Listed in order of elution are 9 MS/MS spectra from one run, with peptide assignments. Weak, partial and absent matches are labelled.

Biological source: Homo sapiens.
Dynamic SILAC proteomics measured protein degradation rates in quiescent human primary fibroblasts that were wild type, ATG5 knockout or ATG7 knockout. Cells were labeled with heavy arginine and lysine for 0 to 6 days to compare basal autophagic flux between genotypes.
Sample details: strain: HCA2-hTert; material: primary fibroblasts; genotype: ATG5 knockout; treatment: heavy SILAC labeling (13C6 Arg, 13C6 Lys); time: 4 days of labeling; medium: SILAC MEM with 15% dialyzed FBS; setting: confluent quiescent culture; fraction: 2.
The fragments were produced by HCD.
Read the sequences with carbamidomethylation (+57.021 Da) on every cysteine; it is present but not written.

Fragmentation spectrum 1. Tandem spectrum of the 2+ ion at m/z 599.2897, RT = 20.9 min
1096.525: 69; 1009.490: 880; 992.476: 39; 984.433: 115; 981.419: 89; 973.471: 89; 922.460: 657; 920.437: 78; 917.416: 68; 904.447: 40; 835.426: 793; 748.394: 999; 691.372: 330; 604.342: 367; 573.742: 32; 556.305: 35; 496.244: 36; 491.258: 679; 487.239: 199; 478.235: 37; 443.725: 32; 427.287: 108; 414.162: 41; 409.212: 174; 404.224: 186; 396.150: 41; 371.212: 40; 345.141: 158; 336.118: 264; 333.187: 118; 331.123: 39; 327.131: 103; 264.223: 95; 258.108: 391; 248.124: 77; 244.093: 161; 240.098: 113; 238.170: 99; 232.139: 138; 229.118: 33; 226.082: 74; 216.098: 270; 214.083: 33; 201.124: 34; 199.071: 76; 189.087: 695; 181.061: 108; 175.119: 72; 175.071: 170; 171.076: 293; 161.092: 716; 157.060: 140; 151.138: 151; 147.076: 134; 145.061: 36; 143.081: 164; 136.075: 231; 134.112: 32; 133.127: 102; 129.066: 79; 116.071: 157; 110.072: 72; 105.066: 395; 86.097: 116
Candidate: TSSSSGSLSATGR
P(correct): 99%
Assigned peaks:
1096.525: 69 <y12>; 1009.490: 880 <y11>; 992.476: 39 <unassigned>; 984.433: 115 <unassigned>; 981.419: 89 <unassigned>; 973.471: 89 <unassigned>; 922.460: 657 <y10>; 920.437: 78 <unassigned>; 917.416: 68 <unassigned>; 904.447: 40 <y10-H2O>; 835.426: 793 <y9>; 748.394: 999 <y8>; 691.372: 330 <y7>; 604.342: 367 <y6>; 573.742: 32 <unassigned>; 556.305: 35 <unassigned>; 496.244: 36 <y11-H2O++>; 491.258: 679 <y5>; 487.239: 199 <unassigned>; 478.235: 37 <unassigned>; 443.725: 32 <unassigned>; 427.287: 108 <unassigned>; 414.162: 41 <unassigned>; 409.212: 174 <y9-H2O++>; 404.224: 186 <y4>; 396.150: 41 <unassigned>; 371.212: 40 <unassigned>; 345.141: 158 <b4-H2O>; 336.118: 264 <unassigned>; 333.187: 118 <y3>; 331.123: 39 <unassigned>; 327.131: 103 <unassigned>; 264.223: 95 <unassigned>; 258.108: 391 <b3-H2O>; 248.124: 77 <a3>; 244.093: 161 <unassigned>; 240.098: 113 <unassigned>; 238.170: 99 <unassigned>; 232.139: 138 <y2>; 229.118: 33 <unassigned>; 226.082: 74 <unassigned>; 216.098: 270 <unassigned>; 214.083: 33 <unassigned>; 201.124: 34 <int(SL)>; 199.071: 76 <unassigned>; 189.087: 695 <b2>; 181.061: 108 <unassigned>; 175.119: 72 <y1>; 175.071: 170 <int(SS)>; 171.076: 293 <b2-H2O>; 161.092: 716 <a2>; 157.060: 140 <int(SS-H2O)>; 151.138: 151 <unassigned>; 147.076: 134 <int(SS-CO)>; 145.061: 36 <int(SG)>; 143.081: 164 <unassigned>; 136.075: 231 <unassigned>; 134.112: 32 <unassigned>; 133.127: 102 <unassigned>; 129.066: 79 <unassigned>; 116.071: 157 <unassigned>; 110.072: 72 <unassigned>; 105.066: 395 <unassigned>; 86.097: 116 <imm L/I>

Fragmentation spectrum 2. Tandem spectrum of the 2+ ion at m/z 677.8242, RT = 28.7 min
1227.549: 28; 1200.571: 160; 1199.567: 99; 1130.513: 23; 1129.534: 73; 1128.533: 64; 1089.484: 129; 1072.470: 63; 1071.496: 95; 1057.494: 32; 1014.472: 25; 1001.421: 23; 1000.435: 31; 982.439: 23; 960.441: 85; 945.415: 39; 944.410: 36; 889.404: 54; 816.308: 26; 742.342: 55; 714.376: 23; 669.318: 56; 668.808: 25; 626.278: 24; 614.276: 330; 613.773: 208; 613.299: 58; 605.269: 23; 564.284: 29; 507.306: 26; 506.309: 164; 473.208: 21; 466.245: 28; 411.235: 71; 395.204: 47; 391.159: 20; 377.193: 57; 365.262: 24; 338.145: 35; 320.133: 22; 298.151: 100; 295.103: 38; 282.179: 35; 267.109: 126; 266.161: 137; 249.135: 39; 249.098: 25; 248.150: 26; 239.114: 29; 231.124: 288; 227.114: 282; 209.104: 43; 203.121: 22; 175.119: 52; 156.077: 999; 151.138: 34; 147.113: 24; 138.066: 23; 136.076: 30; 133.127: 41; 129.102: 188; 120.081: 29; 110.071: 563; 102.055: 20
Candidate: KHEAFESDLAAH
P(correct): 99%
Assigned peaks:
1227.549: 28 <unassigned>; 1200.571: 160 <unassigned>; 1199.567: 99 <b11>; 1130.513: 23 <unassigned>; 1129.534: 73 <b10 M+1>; 1128.533: 64 <b10>; 1089.484: 129 <y10>; 1072.470: 63 <unassigned>; 1071.496: 95 <unassigned>; 1057.494: 32 <b9>; 1014.472: 25 <unassigned>; 1001.421: 23 <unassigned>; 1000.435: 31 <unassigned>; 982.439: 23 <unassigned>; 960.441: 85 <y9>; 945.415: 39 <b8 M+1>; 944.410: 36 <b8>; 889.404: 54 <y8>; 816.308: 26 <unassigned>; 742.342: 55 <unassigned>; 714.376: 23 <unassigned>; 669.318: 56 <unassigned>; 668.808: 25 <unassigned>; 626.278: 24 <unassigned>; 614.276: 330 <unassigned>; 613.773: 208 <y11++>; 613.299: 58 <unassigned>; 605.269: 23 <unassigned>; 564.284: 29 <unassigned>; 507.306: 26 <unassigned>; 506.309: 164 <unassigned>; 473.208: 21 <unassigned>; 466.245: 28 <b4>; 411.235: 71 <y4>; 395.204: 47 <b3>; 391.159: 20 <unassigned>; 377.193: 57 <b3-H2O>; 365.262: 24 <unassigned>; 338.145: 35 <int(HEA)>; 320.133: 22 <int(HEA-H2O)>; 298.151: 100 <y3>; 295.103: 38 <unassigned>; 282.179: 35 <unassigned>; 267.109: 126 <int(HE)>; 266.161: 137 <b2>; 249.135: 39 <b2-NH3>; 249.098: 25 <int(HE-H2O)>; 248.150: 26 <b2-H2O>; 239.114: 29 <int(HE-CO)>; 231.124: 288 <unassigned>; 227.114: 282 <y2>; 209.104: 43 <y2-H2O>; 203.121: 22 <unassigned>; 175.119: 52 <unassigned>; 156.077: 999 <y1>; 151.138: 34 <unassigned>; 147.113: 24 <unassigned>; 138.066: 23 <y1-H2O>; 136.076: 30 <unassigned>; 133.127: 41 <unassigned>; 129.102: 188 <unassigned>; 120.081: 29 <imm F>; 110.071: 563 <imm H>; 102.055: 20 <imm E>

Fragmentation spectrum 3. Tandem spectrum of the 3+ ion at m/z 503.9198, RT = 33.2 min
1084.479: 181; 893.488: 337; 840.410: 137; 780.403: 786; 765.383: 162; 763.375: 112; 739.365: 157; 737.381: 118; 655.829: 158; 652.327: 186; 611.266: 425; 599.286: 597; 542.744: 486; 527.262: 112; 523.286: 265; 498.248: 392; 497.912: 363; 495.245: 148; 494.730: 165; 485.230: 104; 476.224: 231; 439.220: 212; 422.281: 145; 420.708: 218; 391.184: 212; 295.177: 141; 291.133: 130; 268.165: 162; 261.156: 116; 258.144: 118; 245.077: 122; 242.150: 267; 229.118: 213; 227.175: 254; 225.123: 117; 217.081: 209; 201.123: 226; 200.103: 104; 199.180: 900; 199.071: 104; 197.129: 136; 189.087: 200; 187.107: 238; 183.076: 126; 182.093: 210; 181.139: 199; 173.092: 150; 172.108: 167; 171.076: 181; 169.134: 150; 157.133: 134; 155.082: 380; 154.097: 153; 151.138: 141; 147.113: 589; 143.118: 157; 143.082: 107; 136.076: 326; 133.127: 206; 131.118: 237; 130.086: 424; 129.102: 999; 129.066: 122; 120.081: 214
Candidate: QAILDETKGDYEK
P(correct): 99%
Assigned peaks:
1084.479: 181 <y9>; 893.488: 337 <unassigned>; 840.410: 137 <y7>; 780.403: 786 <unassigned>; 765.383: 162 <unassigned>; 763.375: 112 <unassigned>; 739.365: 157 <y6>; 737.381: 118 <unassigned>; 655.829: 158 <y11++>; 652.327: 186 <b6-H2O>; 611.266: 425 <y5>; 599.286: 597 <y10++>; 542.744: 486 <y9++>; 527.262: 112 <b10-H2O++>; 523.286: 265 <b5-H2O>; 498.248: 392 <parent-NH3+++>; 497.912: 363 <parent-H2O+++>; 495.245: 148 <unassigned>; 494.730: 165 <unassigned>; 485.230: 104 <y8++>; 476.224: 231 <y8-H2O++>; 439.220: 212 <y3>; 422.281: 145 <unassigned>; 420.708: 218 <y7++>; 391.184: 212 <unassigned>; 295.177: 141 <b3-H2O>; 291.133: 130 <unassigned>; 268.165: 162 <unassigned>; 261.156: 116 <unassigned>; 258.144: 118 <y2-H2O>; 245.077: 122 <int(DE)>; 242.150: 267 <unassigned>; 229.118: 213 <int(LD)>; 227.175: 254 <int(IL)>; 225.123: 117 <unassigned>; 217.081: 209 <int(DE-CO)>; 201.123: 226 <int(LD-CO)>; 200.103: 104 <b2>; 199.180: 900 <int(IL-CO)>; 199.071: 104 <unassigned>; 197.129: 136 <unassigned>; 189.087: 200 <unassigned>; 187.107: 238 <unassigned>; 183.076: 126 <b2-NH3>; 182.093: 210 <b2-H2O>; 181.139: 199 <unassigned>; 173.092: 150 <unassigned>; 172.108: 167 <a2>; 171.076: 181 <unassigned>; 169.134: 150 <unassigned>; 157.133: 134 <unassigned>; 155.082: 380 <unassigned>; 154.097: 153 <unassigned>; 151.138: 141 <unassigned>; 147.113: 589 <y1>; 143.118: 157 <unassigned>; 143.082: 107 <unassigned>; 136.076: 326 <imm Y>; 133.127: 206 <unassigned>; 131.118: 237 <unassigned>; 130.086: 424 <y1-NH3>; 129.102: 999 <y1-H2O>; 129.066: 122 <unassigned>; 120.081: 214 <unassigned>

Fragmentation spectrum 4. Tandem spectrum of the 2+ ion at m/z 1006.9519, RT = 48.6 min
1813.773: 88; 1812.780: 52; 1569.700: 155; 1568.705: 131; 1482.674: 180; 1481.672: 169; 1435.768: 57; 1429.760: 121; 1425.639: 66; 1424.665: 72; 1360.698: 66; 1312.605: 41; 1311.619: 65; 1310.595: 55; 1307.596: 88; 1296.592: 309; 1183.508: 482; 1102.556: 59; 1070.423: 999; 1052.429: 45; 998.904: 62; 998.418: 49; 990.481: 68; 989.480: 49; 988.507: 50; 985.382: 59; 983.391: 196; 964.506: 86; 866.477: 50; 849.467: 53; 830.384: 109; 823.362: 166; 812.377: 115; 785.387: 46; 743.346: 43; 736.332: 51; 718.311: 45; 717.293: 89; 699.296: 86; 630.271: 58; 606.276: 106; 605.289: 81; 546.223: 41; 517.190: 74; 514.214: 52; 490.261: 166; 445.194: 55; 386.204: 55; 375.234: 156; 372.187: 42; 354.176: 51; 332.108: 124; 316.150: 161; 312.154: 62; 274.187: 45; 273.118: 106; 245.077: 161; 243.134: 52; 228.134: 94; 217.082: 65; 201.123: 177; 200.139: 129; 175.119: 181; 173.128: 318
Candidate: TVDESGQLISCSMDDTVR
P(correct): 99%
Assigned peaks:
1813.773: 88 <y16 M+1>; 1812.780: 52 <y16>; 1569.700: 155 <y14 M+1>; 1568.705: 131 <y14>; 1482.674: 180 <y13 M+1>; 1481.672: 169 <y13>; 1435.768: 57 <unassigned>; 1429.760: 121 <unassigned>; 1425.639: 66 <unassigned>; 1424.665: 72 <unassigned>; 1360.698: 66 <unassigned>; 1312.605: 41 <unassigned>; 1311.619: 65 <unassigned>; 1310.595: 55 <unassigned>; 1307.596: 88 <unassigned>; 1296.592: 309 <y11>; 1183.508: 482 <y10>; 1102.556: 59 <unassigned>; 1070.423: 999 <y9>; 1052.429: 45 <unassigned>; 998.904: 62 <unassigned>; 998.418: 49 <unassigned>; 990.481: 68 <unassigned>; 989.480: 49 <unassigned>; 988.507: 50 <unassigned>; 985.382: 59 <unassigned>; 983.391: 196 <y8>; 964.506: 86 <unassigned>; 866.477: 50 <unassigned>; 849.467: 53 <unassigned>; 830.384: 109 <b8>; 823.362: 166 <y7>; 812.377: 115 <b8-H2O>; 785.387: 46 <unassigned>; 743.346: 43 <unassigned>; 736.332: 51 <y6>; 718.311: 45 <unassigned>; 717.293: 89 <unassigned>; 699.296: 86 <b7-H2O>; 630.271: 58 <unassigned>; 606.276: 106 <unassigned>; 605.289: 81 <y5>; 546.223: 41 <unassigned>; 517.190: 74 <unassigned>; 514.214: 52 <b5-H2O>; 490.261: 166 <y4>; 445.194: 55 <b4>; 386.204: 55 <int(SGQL)>; 375.234: 156 <y3>; 372.187: 42 <unassigned>; 354.176: 51 <unassigned>; 332.108: 124 <int(DES)>; 316.150: 161 <b3>; 312.154: 62 <unassigned>; 274.187: 45 <y2>; 273.118: 106 <int(SGQ)>; 245.077: 161 <int(DE)>; 243.134: 52 <unassigned>; 228.134: 94 <unassigned>; 217.082: 65 <int(ES)>; 201.123: 177 <b2>; 200.139: 129 <unassigned>; 175.119: 181 <y1>; 173.128: 318 <a2>

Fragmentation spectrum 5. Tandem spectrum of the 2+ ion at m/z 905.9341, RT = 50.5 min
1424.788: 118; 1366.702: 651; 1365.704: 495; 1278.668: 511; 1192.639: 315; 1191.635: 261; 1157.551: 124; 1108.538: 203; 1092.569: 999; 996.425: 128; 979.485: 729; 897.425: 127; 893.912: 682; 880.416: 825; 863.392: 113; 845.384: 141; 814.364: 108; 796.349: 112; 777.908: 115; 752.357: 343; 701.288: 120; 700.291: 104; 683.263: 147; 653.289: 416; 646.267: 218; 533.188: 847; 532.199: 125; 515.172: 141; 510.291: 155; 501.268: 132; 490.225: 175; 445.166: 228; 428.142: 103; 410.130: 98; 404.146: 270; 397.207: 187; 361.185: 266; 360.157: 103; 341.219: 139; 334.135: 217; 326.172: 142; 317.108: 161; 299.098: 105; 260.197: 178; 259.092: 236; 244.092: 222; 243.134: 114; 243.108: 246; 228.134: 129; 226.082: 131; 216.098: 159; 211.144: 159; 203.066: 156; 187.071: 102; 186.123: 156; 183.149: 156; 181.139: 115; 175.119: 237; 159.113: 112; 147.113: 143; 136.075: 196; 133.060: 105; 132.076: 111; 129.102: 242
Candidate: SDNQSSVLVQVYEGER with an M+1 precursor
P(correct): 90%
Assigned peaks:
1424.788: 118 <unassigned>; 1366.702: 651 <y12 M+1>; 1365.704: 495 <y12>; 1278.668: 511 <y11>; 1192.639: 315 <y10 M+1>; 1191.635: 261 <y10>; 1157.551: 124 <unassigned>; 1108.538: 203 <unassigned>; 1092.569: 999 <y9>; 996.425: 128 <unassigned>; 979.485: 729 <y8>; 897.425: 127 <unassigned>; 893.912: 682 <unassigned>; 880.416: 825 <y7>; 863.392: 113 <y7-NH3>; 845.384: 141 <unassigned>; 814.364: 108 <b8-NH3>; 796.349: 112 <unassigned>; 777.908: 115 <unassigned>; 752.357: 343 <y6>; 701.288: 120 <b7-H2O M+1>; 700.291: 104 <b7-H2O>; 683.263: 147 <unassigned>; 653.289: 416 <y5>; 646.267: 218 <unassigned>; 533.188: 847 <unassigned>; 532.199: 125 <b5>; 515.172: 141 <b5-NH3>; 510.291: 155 <unassigned>; 501.268: 132 <unassigned>; 490.225: 175 <y4>; 445.166: 228 <b4>; 428.142: 103 <b4-NH3>; 410.130: 98 <unassigned>; 404.146: 270 <unassigned>; 397.207: 187 <unassigned>; 361.185: 266 <y3>; 360.157: 103 <unassigned>; 341.219: 139 <int(LVQ)>; 334.135: 217 <unassigned>; 326.172: 142 <unassigned>; 317.108: 161 <b3>; 299.098: 105 <b3-H2O>; 260.197: 178 <unassigned>; 259.092: 236 <unassigned>; 244.092: 222 <unassigned>; 243.134: 114 <unassigned>; 243.108: 246 <int(NQ)>; 228.134: 129 <int(VQ)>; 226.082: 131 <unassigned>; 216.098: 159 <int(QS)>; 211.144: 159 <unassigned>; 203.066: 156 <b2>; 187.071: 102 <int(EG)>; 186.123: 156 <unassigned>; 183.149: 156 <unassigned>; 181.139: 115 <unassigned>; 175.119: 237 <y1>; 159.113: 112 <unassigned>; 147.113: 143 <unassigned>; 136.075: 196 <imm Y>; 133.060: 105 <unassigned>; 132.076: 111 <unassigned>; 129.102: 242 <unassigned>

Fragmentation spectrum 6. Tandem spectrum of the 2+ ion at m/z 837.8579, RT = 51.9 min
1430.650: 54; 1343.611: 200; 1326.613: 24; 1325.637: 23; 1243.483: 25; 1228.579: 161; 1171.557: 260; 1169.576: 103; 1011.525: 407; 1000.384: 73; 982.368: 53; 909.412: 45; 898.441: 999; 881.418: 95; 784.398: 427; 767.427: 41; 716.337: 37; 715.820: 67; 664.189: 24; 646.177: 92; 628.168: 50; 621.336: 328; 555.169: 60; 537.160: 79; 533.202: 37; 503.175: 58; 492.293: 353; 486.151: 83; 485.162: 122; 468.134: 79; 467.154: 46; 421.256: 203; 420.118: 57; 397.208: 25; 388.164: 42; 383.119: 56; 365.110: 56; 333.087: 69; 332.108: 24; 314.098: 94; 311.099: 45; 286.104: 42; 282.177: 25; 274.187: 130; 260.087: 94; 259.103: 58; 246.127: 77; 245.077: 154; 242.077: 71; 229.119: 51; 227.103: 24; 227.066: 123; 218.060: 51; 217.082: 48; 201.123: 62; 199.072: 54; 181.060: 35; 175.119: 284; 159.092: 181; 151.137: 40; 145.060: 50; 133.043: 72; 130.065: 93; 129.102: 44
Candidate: EDSN(+0.98)GCINYEAFVR
P(correct): 99%
Assigned peaks:
1430.650: 54 <unassigned>; 1343.611: 200 <y11>; 1326.613: 24 <unassigned>; 1325.637: 23 <unassigned>; 1243.483: 25 <unassigned>; 1228.579: 161 <y10>; 1171.557: 260 <y9>; 1169.576: 103 <unassigned>; 1011.525: 407 <y8>; 1000.384: 73 <unassigned>; 982.368: 53 <unassigned>; 909.412: 45 <unassigned>; 898.441: 999 <y7>; 881.418: 95 <y7-NH3>; 784.398: 427 <y6>; 767.427: 41 <unassigned>; 716.337: 37 <unassigned>; 715.820: 67 <y12++>; 664.189: 24 <b6>; 646.177: 92 <b6-H2O>; 628.168: 50 <unassigned>; 621.336: 328 <y5>; 555.169: 60 <unassigned>; 537.160: 79 <unassigned>; 533.202: 37 <unassigned>; 503.175: 58 <unassigned>; 492.293: 353 <y4>; 486.151: 83 <b5-H2O>; 485.162: 122 <unassigned>; 468.134: 79 <unassigned>; 467.154: 46 <unassigned>; 421.256: 203 <y3>; 420.118: 57 <int(SN(+0.98)GC)>; 397.208: 25 <unassigned>; 388.164: 42 <int(CIN)>; 383.119: 56 <unassigned>; 365.110: 56 <unassigned>; 333.087: 69 <int(N(+0.98)GC)>; 332.108: 24 <b3>; 314.098: 94 <b3-H2O>; 311.099: 45 <unassigned>; 286.104: 42 <unassigned>; 282.177: 25 <unassigned>; 274.187: 130 <y2>; 260.087: 94 <int(SN(+0.98)G)>; 259.103: 58 <unassigned>; 246.127: 77 <unassigned>; 245.077: 154 <b2>; 242.077: 71 <int(SN(+0.98)G-H2O)>; 229.119: 51 <unassigned>; 227.103: 24 <unassigned>; 227.066: 123 <b2-H2O>; 218.060: 51 <int(GC)>; 217.082: 48 <a2>; 201.123: 62 <unassigned>; 199.072: 54 <unassigned>; 181.060: 35 <unassigned>; 175.119: 284 <y1>; 159.092: 181 <unassigned>; 151.137: 40 <unassigned>; 145.060: 50 <unassigned>; 133.043: 72 <imm C(cam)>; 130.065: 93 <unassigned>; 129.102: 44 <unassigned>

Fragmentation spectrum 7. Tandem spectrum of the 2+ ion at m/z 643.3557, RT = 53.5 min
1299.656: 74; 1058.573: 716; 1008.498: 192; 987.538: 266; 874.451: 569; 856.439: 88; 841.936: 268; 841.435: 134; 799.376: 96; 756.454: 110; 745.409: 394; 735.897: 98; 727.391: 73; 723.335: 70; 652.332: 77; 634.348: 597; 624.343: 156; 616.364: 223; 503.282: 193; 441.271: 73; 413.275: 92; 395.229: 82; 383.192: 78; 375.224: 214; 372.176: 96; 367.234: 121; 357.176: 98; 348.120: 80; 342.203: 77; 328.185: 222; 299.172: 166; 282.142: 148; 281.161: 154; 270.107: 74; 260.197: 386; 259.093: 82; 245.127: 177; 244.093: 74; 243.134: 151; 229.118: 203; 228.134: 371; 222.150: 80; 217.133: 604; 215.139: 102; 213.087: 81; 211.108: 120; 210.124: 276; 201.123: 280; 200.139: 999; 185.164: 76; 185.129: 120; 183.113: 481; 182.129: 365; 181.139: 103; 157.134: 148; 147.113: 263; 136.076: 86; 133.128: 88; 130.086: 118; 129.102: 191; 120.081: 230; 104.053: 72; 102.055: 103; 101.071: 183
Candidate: QVALEELQDLK
P(correct): 99%
Assigned peaks:
1299.656: 74 <unassigned>; 1058.573: 716 <y9>; 1008.498: 192 <b9-H2O>; 987.538: 266 <y8>; 874.451: 569 <y7>; 856.439: 88 <y7-H2O>; 841.936: 268 <unassigned>; 841.435: 134 <unassigned>; 799.376: 96 <unassigned>; 756.454: 110 <unassigned>; 745.409: 394 <y6>; 735.897: 98 <unassigned>; 727.391: 73 <unassigned>; 723.335: 70 <unassigned>; 652.332: 77 <b6-H2O>; 634.348: 597 <parent-H2O++>; 624.343: 156 <unassigned>; 616.364: 223 <y5>; 503.282: 193 <y4>; 441.271: 73 <unassigned>; 413.275: 92 <unassigned>; 395.229: 82 <b4-NH3>; 383.192: 78 <unassigned>; 375.224: 214 <y3>; 372.176: 96 <int(LEE)>; 367.234: 121 <unassigned>; 357.176: 98 <int(LQD)>; 348.120: 80 <unassigned>; 342.203: 77 <unassigned>; 328.185: 222 <unassigned>; 299.172: 166 <b3>; 282.142: 148 <b3-NH3>; 281.161: 154 <b3-H2O>; 270.107: 74 <unassigned>; 260.197: 386 <y2>; 259.093: 82 <int(EE)>; 245.127: 177 <unassigned>; 244.093: 74 <int(QD)>; 243.134: 151 <int(LE)>; 229.118: 203 <int(DL)>; 228.134: 371 <b2>; 222.150: 80 <unassigned>; 217.133: 604 <unassigned>; 215.139: 102 <int(LE-CO)>; 213.087: 81 <unassigned>; 211.108: 120 <b2-NH3>; 210.124: 276 <b2-H2O>; 201.123: 280 <int(DL-CO)>; 200.139: 999 <a2>; 185.164: 76 <unassigned>; 185.129: 120 <int(AL)>; 183.113: 481 <unassigned>; 182.129: 365 <unassigned>; 181.139: 103 <unassigned>; 157.134: 148 <int(AL-CO)>; 147.113: 263 <y1>; 136.076: 86 <unassigned>; 133.128: 88 <unassigned>; 130.086: 118 <y1-NH3>; 129.102: 191 <y1-H2O>; 120.081: 230 <unassigned>; 104.053: 72 <unassigned>; 102.055: 103 <imm E>; 101.071: 183 <a1>

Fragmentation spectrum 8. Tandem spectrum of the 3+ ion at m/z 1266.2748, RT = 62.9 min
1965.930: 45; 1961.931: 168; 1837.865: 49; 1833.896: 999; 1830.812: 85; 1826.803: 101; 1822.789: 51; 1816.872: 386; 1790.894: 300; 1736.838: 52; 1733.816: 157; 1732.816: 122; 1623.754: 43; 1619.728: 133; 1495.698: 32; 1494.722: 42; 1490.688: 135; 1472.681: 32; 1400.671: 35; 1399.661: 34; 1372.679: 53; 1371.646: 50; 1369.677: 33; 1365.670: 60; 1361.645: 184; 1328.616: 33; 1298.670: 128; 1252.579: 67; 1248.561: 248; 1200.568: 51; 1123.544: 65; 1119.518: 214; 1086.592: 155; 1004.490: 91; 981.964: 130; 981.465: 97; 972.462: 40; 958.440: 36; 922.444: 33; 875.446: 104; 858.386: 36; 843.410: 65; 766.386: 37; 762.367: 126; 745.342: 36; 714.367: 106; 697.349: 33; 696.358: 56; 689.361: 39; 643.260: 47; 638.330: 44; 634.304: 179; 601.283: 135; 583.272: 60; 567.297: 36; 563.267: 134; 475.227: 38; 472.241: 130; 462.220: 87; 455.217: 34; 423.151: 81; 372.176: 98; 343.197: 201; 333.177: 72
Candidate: EKSKRALETQM(+15.99)EEMKTQLEELEDELQATEDAK
P(correct): 60%
Alternative assignments: EKSKRALETQMEEM(+15.99)KTQLEELEDELQATEDAK (25%)
Localization is not certain.
Assigned peaks (best match):
1965.930: 45 <unassigned>; 1961.931: 168 <y17>; 1837.865: 49 <unassigned>; 1833.896: 999 <unassigned>; 1830.812: 85 <unassigned>; 1826.803: 101 <unassigned>; 1822.789: 51 <unassigned>; 1816.872: 386 <unassigned>; 1790.894: 300 <unassigned>; 1736.838: 52 <unassigned>; 1733.816: 157 <y15 M+1>; 1732.816: 122 <y15>; 1623.754: 43 <unassigned>; 1619.728: 133 <y14>; 1495.698: 32 <unassigned>; 1494.722: 42 <unassigned>; 1490.688: 135 <y13>; 1472.681: 32 <y13-H2O>; 1400.671: 35 <unassigned>; 1399.661: 34 <unassigned>; 1372.679: 53 <unassigned>; 1371.646: 50 <unassigned>; 1369.677: 33 <unassigned>; 1365.670: 60 <unassigned>; 1361.645: 184 <y12>; 1328.616: 33 <unassigned>; 1298.670: 128 <unassigned>; 1252.579: 67 <unassigned>; 1248.561: 248 <y11>; 1200.568: 51 <unassigned>; 1123.544: 65 <unassigned>; 1119.518: 214 <y10>; 1086.592: 155 <unassigned>; 1004.490: 91 <y9>; 981.964: 130 <y17++ M+1>; 981.465: 97 <y17++>; 972.462: 40 <y17-H2O++>; 958.440: 36 <unassigned>; 922.444: 33 <unassigned>; 875.446: 104 <y8>; 858.386: 36 <unassigned>; 843.410: 65 <unassigned>; 766.386: 37 <unassigned>; 762.367: 126 <y7>; 745.342: 36 <y7-NH3>; 714.367: 106 <unassigned>; 697.349: 33 <unassigned>; 696.358: 56 <unassigned>; 689.361: 39 <unassigned>; 643.260: 47 <unassigned>; 638.330: 44 <unassigned>; 634.304: 179 <y6>; 601.283: 135 <unassigned>; 583.272: 60 <unassigned>; 567.297: 36 <unassigned>; 563.267: 134 <y5>; 475.227: 38 <unassigned>; 472.241: 130 <int(LETQ)>; 462.220: 87 <y4>; 455.217: 34 <unassigned>; 423.151: 81 <unassigned>; 372.176: 98 <int(LEE)>; 343.197: 201 <int(TQL)>; 333.177: 72 <y3>

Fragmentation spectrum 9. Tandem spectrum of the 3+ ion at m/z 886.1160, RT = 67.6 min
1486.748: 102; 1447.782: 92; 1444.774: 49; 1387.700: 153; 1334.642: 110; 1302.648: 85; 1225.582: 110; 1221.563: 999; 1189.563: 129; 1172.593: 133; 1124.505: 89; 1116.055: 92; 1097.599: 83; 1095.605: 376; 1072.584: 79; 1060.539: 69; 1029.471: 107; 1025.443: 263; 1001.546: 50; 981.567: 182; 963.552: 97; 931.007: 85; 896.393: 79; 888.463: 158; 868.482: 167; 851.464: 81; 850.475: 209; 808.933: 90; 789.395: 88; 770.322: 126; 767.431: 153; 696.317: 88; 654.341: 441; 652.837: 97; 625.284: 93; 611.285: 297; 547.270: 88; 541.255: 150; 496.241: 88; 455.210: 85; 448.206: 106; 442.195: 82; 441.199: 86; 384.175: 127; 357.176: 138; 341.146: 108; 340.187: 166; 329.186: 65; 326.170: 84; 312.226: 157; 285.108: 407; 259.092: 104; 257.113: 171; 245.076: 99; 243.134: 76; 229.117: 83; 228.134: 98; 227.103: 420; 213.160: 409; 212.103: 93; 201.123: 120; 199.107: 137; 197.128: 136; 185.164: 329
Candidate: IPESQVITINPELPVEEAAEDYAK with an M+1 precursor
P(correct): 85%
Assigned peaks:
1486.748: 102 <unassigned>; 1447.782: 92 <unassigned>; 1444.774: 49 <unassigned>; 1387.700: 153 <unassigned>; 1334.642: 110 <y12>; 1302.648: 85 <unassigned>; 1225.582: 110 <unassigned>; 1221.563: 999 <y11>; 1189.563: 129 <unassigned>; 1172.593: 133 <unassigned>; 1124.505: 89 <y10>; 1116.055: 92 <unassigned>; 1097.599: 83 <unassigned>; 1095.605: 376 <b10>; 1072.584: 79 <unassigned>; 1060.539: 69 <unassigned>; 1029.471: 107 <unassigned>; 1025.443: 263 <y9>; 1001.546: 50 <unassigned>; 981.567: 182 <b9>; 963.552: 97 <b9-H2O>; 931.007: 85 <unassigned>; 896.393: 79 <y8>; 888.463: 158 <unassigned>; 868.482: 167 <b8>; 851.464: 81 <b8-NH3>; 850.475: 209 <b8-H2O>; 808.933: 90 <unassigned>; 789.395: 88 <unassigned>; 770.322: 126 <unassigned>; 767.431: 153 <b7>; 696.317: 88 <y6>; 654.341: 441 <b6>; 652.837: 97 <unassigned>; 625.284: 93 <y5>; 611.285: 297 <y11++>; 547.270: 88 <unassigned>; 541.255: 150 <unassigned>; 496.241: 88 <y4>; 455.210: 85 <int(PVEE)>; 448.206: 106 <unassigned>; 442.195: 82 <int(PESQ)>; 441.199: 86 <unassigned>; 384.175: 127 <y7++>; 357.176: 138 <unassigned>; 341.146: 108 <int(NPE)>; 340.187: 166 <b3>; 329.186: 65 <unassigned>; 326.170: 84 <int(PVE)>; 312.226: 157 <unassigned>; 285.108: 407 <unassigned>; 259.092: 104 <int(EE)>; 257.113: 171 <unassigned>; 245.076: 99 <int(ED)>; 243.134: 76 <int(EL)>; 229.117: 83 <int(VE)>; 228.134: 98 <int(QV)>; 227.103: 420 <int(PE)>; 213.160: 409 <int(VI)>; 212.103: 93 <int(NP)>; 201.123: 120 <y2-NH3>; 199.107: 137 <int(PE-CO)>; 197.128: 136 <int(PV)>; 185.164: 329 <int(VI-CO)>